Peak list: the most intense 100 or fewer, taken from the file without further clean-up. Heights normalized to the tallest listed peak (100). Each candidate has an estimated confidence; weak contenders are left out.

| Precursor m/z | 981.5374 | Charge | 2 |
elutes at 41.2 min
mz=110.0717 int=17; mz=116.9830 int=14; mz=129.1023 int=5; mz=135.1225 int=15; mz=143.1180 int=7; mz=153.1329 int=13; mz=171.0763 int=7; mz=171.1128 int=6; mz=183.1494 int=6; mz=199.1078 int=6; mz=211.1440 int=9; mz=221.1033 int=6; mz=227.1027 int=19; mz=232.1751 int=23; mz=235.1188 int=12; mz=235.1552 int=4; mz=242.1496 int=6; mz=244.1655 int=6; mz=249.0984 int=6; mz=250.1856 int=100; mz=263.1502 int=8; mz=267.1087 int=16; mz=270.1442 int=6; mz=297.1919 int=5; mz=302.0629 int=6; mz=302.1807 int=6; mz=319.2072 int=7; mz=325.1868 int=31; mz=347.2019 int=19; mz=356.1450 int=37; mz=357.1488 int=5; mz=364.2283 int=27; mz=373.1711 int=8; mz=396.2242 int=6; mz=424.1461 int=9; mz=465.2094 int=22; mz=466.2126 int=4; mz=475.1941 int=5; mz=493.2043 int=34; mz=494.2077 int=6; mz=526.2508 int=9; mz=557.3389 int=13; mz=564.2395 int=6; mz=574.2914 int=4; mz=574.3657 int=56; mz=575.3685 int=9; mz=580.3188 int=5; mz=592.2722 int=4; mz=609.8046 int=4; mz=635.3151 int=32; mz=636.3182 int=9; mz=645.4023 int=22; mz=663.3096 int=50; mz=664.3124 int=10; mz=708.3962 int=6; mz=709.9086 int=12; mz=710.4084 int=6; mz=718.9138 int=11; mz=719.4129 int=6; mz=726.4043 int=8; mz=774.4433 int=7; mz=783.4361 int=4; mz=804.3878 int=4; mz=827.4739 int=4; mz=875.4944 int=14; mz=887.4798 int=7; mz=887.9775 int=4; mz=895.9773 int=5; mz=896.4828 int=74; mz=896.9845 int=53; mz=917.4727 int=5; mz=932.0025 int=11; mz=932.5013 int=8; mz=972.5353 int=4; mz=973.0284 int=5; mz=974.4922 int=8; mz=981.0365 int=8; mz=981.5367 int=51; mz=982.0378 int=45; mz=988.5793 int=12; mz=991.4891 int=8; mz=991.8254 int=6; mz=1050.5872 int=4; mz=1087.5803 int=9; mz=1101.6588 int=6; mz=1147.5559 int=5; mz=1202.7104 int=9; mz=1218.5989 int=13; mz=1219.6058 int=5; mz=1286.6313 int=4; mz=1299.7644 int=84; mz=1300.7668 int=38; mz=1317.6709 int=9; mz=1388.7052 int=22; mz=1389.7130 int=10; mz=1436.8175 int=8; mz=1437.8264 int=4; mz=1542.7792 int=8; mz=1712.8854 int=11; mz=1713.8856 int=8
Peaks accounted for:
| m/z | ion |
|---|---|
| 153.1329 | y1+ |
| 250.1856 | y2+ |
| 364.2283 | y3+ |
| 574.3657 | y5+ |
| 645.4023 | y6+ |
| 774.4433 | y7+ |
| 875.4944 | y8+ |
| 988.5793 | y9+ |
| 1101.6588 | y10+ |
| 1202.7104 | y11+ |
| 1299.7644 | y12+ |
| 1436.8175 | y13+ |
| 718.9138 | y13++ |
| 783.4361 | y14++ |
| 896.4828 | y16++ |
| 932.0025 | y17++ |
| 171.1128 | b2+ |
| 526.2508 | b5+ |
| 663.3096 | b6+ |
| 974.4922 | b9+ |
| 1087.5803 | b10+ |
| 1317.6709 | b12+ |
| 1388.7052 | b13+ |
| 1712.8854 | b16+ |
| 135.1225 | y1-H2O+ |
| 232.1751 | y2-H2O+ |
| 347.2019 | y3-NH3+ |
| 557.3389 | y5-NH3+ |
| 709.9086 | y13-H2O++ |
| 887.4798 | y16-H2O++ |
| 143.1180 | a2+ |
| 635.3151 | a6+ |
| 972.5353 | precursor-H2O++ |
| 981.5367 | precursor++ |
| 183.1494 | internal PL-CO |
| 199.1078 | internal PT |
| 211.1440 | internal PL |
| 227.1027 | internal PE |
| 235.1188 | internal HP |
| 249.0984 | internal EH-H2O |
| 267.1087 | internal EH |
| 325.1868 | internal PLN |
| 356.1450 | internal PEE |
| 396.2242 | internal APLN |
| 465.2094 | internal EHPT |
| 493.2043 | internal PEEH |
| 110.0717 | immonium H |
| 357.1488 | internal PEE iso1 |
| 466.2126 | internal EHPT iso1 |
| 494.2077 | internal PEEH iso1 |
| 575.3685 | y5+ iso1 |
| 636.3182 | a6+ iso1 |
| 664.3124 | b6+ iso1 |
| 710.4084 | y13-H2O++ iso1 |
| 719.4129 | y13++ iso1 |
| 887.9775 | y16-H2O++ iso1 |
| 896.9845 | y16++ iso1 |
| 932.5013 | y17++ iso1 |
| 973.0284 | precursor-H2O++ iso1 |
| 982.0378 | precursor++ iso1 |
| 1300.7668 | y12+ iso1 |
| 1389.7130 | b13+ iso1 |
| 1437.8264 | y13+ iso1 |
| 1713.8856 | b16+ iso1 |
Shortlist:
1. VAPEEHPTLLTEAPLNPK(+6) (almost certain, 99%)
PTMs: a heavy SILAC label on K18
Molecular formula: C82[13C]6H142N22O28
Intensity explained: 84%
Measured neutral mass: 1961.060 Da
Stretches of unproven order: P3-E4, P14-L15

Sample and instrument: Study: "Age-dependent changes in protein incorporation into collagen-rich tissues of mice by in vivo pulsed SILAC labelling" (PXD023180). In terms of species, the sample is from Mus musculus. Sample details: treatment: pulsed SILAC heavy lysine diet. The enzyme used for digestion was trypsin. Note that fragmentation was by HCD.